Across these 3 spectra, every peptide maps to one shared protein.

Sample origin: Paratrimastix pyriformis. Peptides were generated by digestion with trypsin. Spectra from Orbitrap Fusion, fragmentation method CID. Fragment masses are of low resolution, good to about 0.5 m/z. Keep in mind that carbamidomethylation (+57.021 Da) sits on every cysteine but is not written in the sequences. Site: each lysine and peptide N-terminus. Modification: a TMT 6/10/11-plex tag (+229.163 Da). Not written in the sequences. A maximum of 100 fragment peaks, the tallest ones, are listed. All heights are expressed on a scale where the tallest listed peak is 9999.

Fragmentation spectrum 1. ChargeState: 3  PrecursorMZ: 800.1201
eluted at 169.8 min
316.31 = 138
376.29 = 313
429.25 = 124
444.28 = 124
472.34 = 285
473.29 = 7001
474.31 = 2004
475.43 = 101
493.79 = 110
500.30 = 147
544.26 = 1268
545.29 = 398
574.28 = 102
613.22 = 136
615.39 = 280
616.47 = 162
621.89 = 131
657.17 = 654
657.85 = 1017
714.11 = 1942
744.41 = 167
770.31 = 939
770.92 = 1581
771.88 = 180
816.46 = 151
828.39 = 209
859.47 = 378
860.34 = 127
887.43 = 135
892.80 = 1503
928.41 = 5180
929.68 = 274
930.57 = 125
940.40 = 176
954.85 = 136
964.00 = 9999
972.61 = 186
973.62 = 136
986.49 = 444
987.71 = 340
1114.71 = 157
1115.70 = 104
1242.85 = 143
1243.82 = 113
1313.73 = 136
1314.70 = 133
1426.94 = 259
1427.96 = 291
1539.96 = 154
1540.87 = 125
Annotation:
y1 +K	376.29
y2 +P	473.29
y3 +A	544.26
y4 +A	615.39
y6 +DE	859.47
b6	816.46
b8 +AV	986.49
b11 +QQA	1313.73
b11(2+)	657.85
b12 +I	1426.94
b12(2+)	714.11
b13(2+) +I	770.92
b14(2+) +D	828.39
b15(2+) +E	892.80
b16(2+) +A	928.41
b17(2+) +A	964.00
y2 iso1	474.31
y3 iso1	545.29
y6 iso1	860.34
b11 iso1	1314.70
Possible sequences:
* AAAMLEAVQQAIIDEAAPK	0.99

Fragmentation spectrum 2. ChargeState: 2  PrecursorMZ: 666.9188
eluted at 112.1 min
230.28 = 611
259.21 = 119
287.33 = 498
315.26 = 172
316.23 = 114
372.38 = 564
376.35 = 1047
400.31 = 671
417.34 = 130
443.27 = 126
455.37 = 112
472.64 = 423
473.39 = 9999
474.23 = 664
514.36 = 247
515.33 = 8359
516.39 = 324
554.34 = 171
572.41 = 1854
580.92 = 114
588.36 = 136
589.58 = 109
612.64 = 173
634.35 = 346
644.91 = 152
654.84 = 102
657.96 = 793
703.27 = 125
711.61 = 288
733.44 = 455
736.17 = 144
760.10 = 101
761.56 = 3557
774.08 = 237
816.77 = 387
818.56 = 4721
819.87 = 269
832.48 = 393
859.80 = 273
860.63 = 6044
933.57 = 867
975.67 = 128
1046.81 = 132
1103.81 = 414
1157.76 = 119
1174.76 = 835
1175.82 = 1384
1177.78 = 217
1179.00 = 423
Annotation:
y1 +K	376.35
y2 +P	473.39
y3 +V	572.41
y5 +FV	818.56
y6 +D	933.57
b1 +G	287.33
b2 +I	400.31
b3 +D	515.33
b5 +FV	761.56
b6 +V	860.63
a1	259.21
a2	372.38
a4	634.35
a5	733.44
a6	832.48
parent-H2O(2+)	657.96
y2 iso1	474.23
b3 iso1	516.39
Possible sequences:
* GIDFVVPK	0.99

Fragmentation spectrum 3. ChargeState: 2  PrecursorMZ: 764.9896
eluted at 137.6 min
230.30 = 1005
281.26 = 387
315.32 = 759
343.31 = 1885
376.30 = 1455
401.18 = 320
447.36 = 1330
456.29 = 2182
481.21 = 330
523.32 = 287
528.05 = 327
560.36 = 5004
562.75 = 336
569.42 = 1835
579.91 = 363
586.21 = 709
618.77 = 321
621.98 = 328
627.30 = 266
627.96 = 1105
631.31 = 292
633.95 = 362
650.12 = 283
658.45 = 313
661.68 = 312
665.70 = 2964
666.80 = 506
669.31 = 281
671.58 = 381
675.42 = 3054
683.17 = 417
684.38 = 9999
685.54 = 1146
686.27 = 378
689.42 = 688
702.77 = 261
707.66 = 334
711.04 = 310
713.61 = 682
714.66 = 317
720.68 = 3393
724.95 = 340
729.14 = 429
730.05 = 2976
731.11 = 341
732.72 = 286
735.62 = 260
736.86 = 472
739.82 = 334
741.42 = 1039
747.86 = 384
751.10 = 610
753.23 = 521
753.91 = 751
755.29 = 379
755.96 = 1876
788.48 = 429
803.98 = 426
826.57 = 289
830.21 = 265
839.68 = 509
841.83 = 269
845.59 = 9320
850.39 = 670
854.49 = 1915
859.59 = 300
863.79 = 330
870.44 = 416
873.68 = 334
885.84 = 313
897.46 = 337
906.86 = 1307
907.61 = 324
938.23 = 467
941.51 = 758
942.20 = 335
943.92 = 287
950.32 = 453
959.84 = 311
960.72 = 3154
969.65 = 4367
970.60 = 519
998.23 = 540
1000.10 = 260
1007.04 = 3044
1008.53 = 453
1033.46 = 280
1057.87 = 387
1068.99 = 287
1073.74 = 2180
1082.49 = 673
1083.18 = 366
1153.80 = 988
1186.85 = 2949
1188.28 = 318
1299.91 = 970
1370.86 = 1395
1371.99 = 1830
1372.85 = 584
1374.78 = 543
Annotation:
y1 +K	376.30
y2 +A	447.36
y3 +I	560.36
y4 +D	675.42
y5 +I	788.48
y6 +G	845.59
y7 +D	960.72
y8 +L	1073.74
y9 +L	1186.85
b1 +I	343.31
b2 +L	456.29
b3 +L	569.42
b4 +D	684.38
b5 +G	741.42
b6 +I	854.49
b7 +D	969.65
b9 +IA	1153.80
y4-NH3	658.45
a1	315.32
parent-H2O(2+)	755.96
b4 iso1	685.54
b7 iso1	970.60
Possible sequences:
* ILLDGIDIAK	0.99

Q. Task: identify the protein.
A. Multidrug resistance-associated protein (PAPYR_3321, A0ABQ8UMA8).